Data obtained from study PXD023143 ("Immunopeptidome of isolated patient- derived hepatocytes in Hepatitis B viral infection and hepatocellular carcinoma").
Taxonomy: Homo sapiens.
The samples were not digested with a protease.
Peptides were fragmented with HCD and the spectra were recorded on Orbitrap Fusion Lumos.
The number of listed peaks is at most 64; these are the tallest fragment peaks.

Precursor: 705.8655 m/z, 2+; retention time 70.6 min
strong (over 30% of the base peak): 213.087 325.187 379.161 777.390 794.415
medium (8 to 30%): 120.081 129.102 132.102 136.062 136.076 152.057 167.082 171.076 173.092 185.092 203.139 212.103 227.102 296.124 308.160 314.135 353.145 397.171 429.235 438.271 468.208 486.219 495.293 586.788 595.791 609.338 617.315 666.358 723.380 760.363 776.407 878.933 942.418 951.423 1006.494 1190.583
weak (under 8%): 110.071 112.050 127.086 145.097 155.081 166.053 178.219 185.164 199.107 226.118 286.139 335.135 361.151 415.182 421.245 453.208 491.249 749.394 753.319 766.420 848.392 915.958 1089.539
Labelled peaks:
ion	m/z
y1	132.102
y2	203.139
y6	617.315
b2	212.103
b3	325.187
b4	438.271
b5	495.293
b6	609.338
b7	666.358
b8	723.380
b9	794.415
b11	1006.494
b3-NH3	308.160
b4-NH3	421.245
b9-H2O	776.407
b9-NH3	777.390
b12-H2O	1089.539
b13-H2O	1190.583
a9	766.420
int. TA-CO	145.097
int. TA-H2O	155.081
int. TA	173.092
int. PD-CO	185.092
int. PD	213.087
int. GAP	226.118
int. PDT-H2O	296.124
int. PDT	314.135
int. PDTT	415.182
int. PDTTA	486.219
First choice: NPIIGNGGAPDTTAL
Reliability: 99%
Formula: C60H99N17O22
Precursor mass error: +1.0 ppm
Explained intensity: 60%
Cleavages seen: 11 of 14
Protein match: Carbamoyl-phosphate synthase [ammonia], mitochondrial (CPS1, P31327)
Order taken from the database: N1-P2, P10-D11